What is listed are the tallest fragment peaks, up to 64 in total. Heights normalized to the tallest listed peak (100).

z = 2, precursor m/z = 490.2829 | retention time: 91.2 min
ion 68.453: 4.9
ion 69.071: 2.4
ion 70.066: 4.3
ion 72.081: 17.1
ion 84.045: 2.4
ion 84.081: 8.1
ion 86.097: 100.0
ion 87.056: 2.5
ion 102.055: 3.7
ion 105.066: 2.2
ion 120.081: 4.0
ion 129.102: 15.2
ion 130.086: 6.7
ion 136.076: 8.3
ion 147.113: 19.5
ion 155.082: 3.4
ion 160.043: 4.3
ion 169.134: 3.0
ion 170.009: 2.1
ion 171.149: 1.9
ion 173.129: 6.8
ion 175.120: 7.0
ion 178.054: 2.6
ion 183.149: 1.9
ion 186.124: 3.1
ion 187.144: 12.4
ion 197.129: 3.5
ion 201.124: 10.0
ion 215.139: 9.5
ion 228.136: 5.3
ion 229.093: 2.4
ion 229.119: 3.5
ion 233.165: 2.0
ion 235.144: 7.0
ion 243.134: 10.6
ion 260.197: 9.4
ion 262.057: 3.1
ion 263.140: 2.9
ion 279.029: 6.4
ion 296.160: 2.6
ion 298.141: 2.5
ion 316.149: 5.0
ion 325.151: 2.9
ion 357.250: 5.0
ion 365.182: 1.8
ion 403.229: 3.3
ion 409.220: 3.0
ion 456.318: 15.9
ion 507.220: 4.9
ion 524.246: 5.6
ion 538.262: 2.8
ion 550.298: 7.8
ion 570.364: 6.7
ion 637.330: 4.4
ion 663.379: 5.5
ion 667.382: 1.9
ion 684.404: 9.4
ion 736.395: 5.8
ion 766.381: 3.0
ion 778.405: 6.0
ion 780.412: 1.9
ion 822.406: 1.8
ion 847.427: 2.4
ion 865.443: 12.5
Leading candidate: (-17.03)-QALNNPVLK - 0.99
Modified residues: cyclisation to pyroglutamate on the N-terminus
Formula: C44H74N12O13
Monoisotopic mass: 978.5498 Da
Error: +1.4 ppm
Cleavages seen: 5 of 8
Measured neutral mass: 978.551 Da
Residues whose order the peaks leave open: Q1-L3, P6-V7
Annotation:
  86.097 Imm-L/I
  147.113 y1
  72.081 Imm-V
  456.318 y4
  129.102 y1-H2O
  684.404 y6
  260.197 y2
  84.081 Imm-K-NH3
  130.086 y1-NH3
  570.364 y5
  524.246 b5
  228.136 int LN
  507.220 b5-NH3
  70.066 Imm-P
  197.129 int PV
  155.082 a2
  169.134 int PV-CO
  296.160 b3
  87.056 Imm-N
  229.093 int NN
  84.045 a1
  667.382 y6-NH3
Further peaks fit a co-eluting peptide: ISDLFVER, charge 2, m/z 489.77; its peaks: y1 175.120, b2 201.124, b3 316.149, y3 403.229, y4 550.298, y5 663.379, y6 778.405, y7 865.443

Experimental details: The sample analysed here came from Staphylococcus aureus. Conditions of this sample: material: cytoplasmic proteins; method: label-free nanoLC-MS/MS. enzyme=trypsin.